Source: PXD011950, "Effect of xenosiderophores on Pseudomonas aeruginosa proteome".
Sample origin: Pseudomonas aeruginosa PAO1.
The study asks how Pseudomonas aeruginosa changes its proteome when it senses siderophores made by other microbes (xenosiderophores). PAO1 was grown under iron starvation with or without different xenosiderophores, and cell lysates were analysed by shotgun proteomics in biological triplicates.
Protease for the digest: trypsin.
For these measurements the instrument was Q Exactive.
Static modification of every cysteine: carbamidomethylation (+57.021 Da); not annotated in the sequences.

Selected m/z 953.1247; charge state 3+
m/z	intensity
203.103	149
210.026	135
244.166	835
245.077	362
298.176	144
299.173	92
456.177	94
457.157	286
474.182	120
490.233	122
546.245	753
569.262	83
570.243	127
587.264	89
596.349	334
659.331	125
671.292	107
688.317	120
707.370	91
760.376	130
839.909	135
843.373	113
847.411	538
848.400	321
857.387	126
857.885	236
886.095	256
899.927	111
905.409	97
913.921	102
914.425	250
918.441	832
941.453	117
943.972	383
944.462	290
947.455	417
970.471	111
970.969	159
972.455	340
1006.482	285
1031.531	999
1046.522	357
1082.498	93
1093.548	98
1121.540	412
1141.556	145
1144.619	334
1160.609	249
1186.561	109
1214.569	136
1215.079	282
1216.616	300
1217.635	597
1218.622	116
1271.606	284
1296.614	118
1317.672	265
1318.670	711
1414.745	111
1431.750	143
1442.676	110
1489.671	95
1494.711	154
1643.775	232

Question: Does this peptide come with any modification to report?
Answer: Modifications to report: none.

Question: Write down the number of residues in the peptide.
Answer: Residues: 26.

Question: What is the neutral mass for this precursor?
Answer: In daltons, 2856.352, from (m/z − 1.00728) × 3.

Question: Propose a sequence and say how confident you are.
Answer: TTLNGEGLQHEDGHSHLLASTIPNCR - very strong, 99%

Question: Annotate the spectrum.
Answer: y4+ (546.245), y5+ (659.331), y6+ (760.376), y7+ (847.411), y8+ (918.441), y9+ (1031.531), y10+ (1144.619), y17++ (972.455), y20++ (1121.540), y22++ (1214.569), y23++ (1271.606), b2+ (203.103), b14+ (1489.671), b16++ (857.387), b17++ (913.921), b18++ (970.471), b3-H2O+ (298.176), b17-NH3++ (905.409), precursor-NH3+++ (947.455), internal GLQ (299.173), b16++ iso1 (857.885), b18++ iso1 (970.969), y22++ iso1 (1215.079)
Probably co-isolated: QTDELTGLTNIEVMDPK [z=2] - y2+ (244.166), b4+ (474.182), y4+ (490.233), b5+ (587.264), b6+ (688.317), y9+ (1046.522), y12+ (1317.672)